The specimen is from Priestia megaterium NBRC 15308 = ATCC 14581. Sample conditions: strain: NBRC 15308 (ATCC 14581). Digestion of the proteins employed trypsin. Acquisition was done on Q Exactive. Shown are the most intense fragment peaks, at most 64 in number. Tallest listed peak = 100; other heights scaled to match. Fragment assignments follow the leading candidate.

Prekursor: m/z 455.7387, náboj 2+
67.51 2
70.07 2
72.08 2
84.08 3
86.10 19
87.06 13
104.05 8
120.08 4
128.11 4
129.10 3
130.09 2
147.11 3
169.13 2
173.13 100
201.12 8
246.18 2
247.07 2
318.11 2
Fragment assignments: 147.11 (y1 +K) | 246.18 (y2 +V) | 201.12 (b2 +SL) | 129.10 (y1-H2O) | 130.09 (y1-NH3) | 173.13 (a2) | 247.07 (int MD) | 318.11 (int MDA) | 72.08 (Imm-V) | 84.08 (Imm-K-NH3) | 86.10 (Imm-L/I) | 104.05 (Imm-M) | 120.08 (Imm-F)
Interpretation: SLMDAFVK (confidence 90%)
Elemental formula: C41H67N9O12S | Precursor mass error: -0.2 ppm | Matched intensity: 87% | Backbone bonds with an ion: 3 of 7 | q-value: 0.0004 | Protein match: Arginine repressor (argR, A0A0B6ATY5) | Stretches of unproven order: S1-L2, M3-F6